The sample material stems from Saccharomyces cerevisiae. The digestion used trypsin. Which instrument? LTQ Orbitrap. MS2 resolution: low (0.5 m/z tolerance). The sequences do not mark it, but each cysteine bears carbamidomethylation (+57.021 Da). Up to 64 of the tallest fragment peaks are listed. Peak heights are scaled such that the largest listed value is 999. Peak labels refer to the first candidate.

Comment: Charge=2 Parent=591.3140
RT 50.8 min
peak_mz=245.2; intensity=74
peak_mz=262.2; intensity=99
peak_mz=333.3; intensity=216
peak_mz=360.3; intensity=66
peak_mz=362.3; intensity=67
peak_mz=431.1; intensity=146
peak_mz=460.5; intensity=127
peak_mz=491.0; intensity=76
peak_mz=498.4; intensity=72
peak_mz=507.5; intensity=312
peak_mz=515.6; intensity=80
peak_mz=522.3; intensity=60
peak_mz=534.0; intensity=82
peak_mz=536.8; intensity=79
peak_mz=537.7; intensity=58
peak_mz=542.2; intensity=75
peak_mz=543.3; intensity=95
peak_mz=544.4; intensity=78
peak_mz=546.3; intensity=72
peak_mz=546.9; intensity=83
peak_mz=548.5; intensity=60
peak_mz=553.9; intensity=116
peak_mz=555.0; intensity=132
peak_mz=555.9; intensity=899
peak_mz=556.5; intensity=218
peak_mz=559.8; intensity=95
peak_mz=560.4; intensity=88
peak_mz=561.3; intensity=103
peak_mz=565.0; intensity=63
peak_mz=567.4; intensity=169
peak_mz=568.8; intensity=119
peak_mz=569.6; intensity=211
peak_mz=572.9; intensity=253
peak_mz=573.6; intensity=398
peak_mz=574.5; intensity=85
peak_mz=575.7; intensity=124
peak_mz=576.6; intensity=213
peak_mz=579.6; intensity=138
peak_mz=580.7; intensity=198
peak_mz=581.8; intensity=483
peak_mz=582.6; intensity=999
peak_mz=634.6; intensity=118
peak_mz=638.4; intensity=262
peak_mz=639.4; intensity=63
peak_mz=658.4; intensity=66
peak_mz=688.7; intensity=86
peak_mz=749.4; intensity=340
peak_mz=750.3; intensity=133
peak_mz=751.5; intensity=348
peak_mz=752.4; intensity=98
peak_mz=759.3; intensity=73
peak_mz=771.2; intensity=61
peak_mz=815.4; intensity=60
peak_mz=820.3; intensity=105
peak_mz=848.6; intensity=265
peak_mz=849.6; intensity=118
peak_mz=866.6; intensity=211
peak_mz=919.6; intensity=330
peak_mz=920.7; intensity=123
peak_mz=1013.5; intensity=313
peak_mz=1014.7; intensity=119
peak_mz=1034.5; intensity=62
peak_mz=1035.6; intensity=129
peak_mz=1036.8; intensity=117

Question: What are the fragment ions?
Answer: 362.3 y3 +SKK; 638.4 y5 +FE; 751.5 y6 +L; 866.6 y7 +D; 1013.5 y8 +F; 507.5 y8++; 555.9 y9++ +P; 431.1 b4; 820.3 b7 +LFE; 1035.6 b9 +SK; 498.4 y8-H2O++; 582.6 p-H2O++; 639.4 y5 isotope; 752.4 y6 isotope; 1014.7 y8 isotope

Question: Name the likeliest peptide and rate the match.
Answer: APFDLFESKK [very high]

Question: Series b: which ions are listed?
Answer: b4, b7 and b9.

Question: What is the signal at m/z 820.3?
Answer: At m/z 820.3: b7, corresponding to the first 7 residues (APFDLFE), charge 1+.

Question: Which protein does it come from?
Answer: ATP-dependent molecular chaperone HSC82 (HSC82, P15108), residues 323 to 332; the same sequence is also encoded elsewhere (other genes: 1).